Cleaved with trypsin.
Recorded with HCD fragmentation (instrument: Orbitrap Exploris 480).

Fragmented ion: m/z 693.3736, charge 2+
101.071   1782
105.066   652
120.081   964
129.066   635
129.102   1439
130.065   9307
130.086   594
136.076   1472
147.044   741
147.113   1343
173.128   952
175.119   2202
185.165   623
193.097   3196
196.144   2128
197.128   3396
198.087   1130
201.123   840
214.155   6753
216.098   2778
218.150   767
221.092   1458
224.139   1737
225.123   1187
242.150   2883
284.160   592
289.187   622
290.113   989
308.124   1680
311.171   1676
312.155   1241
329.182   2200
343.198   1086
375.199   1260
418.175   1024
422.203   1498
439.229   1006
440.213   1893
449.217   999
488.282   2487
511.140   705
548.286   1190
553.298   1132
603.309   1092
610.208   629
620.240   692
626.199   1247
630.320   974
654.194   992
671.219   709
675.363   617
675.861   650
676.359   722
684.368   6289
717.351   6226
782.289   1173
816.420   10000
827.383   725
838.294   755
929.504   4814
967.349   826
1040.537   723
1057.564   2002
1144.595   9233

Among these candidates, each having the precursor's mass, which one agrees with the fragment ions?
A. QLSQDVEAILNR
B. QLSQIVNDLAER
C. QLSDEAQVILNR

(B)
Matched b and y ions stand at 6 for A, 11 for B and 5 for C.

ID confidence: 0.99
Peaks accounted for: a1 at 101.071; int(LS-28) at 173.128; y1 at 175.119; int(SQ-18) at 198.087; int(LS) at 201.123; a2 at 214.155; int(SQ) at 216.098; b2-18 at 224.139; b2-17 at 225.123; b2 at 242.150; b3-18 at 311.171; b3-17 at 312.155; b3 at 329.182; y3 at 375.199; b4-18 at 439.229; b4-17 at 440.213; y4 at 488.282; b5-17 at 553.298; y5 at 603.309; parent-18(2+) at 684.368; y6 at 717.351; y7 at 816.420; y8 at 929.504; y9-17 at 1040.537; y9 at 1057.564; y10 at 1144.595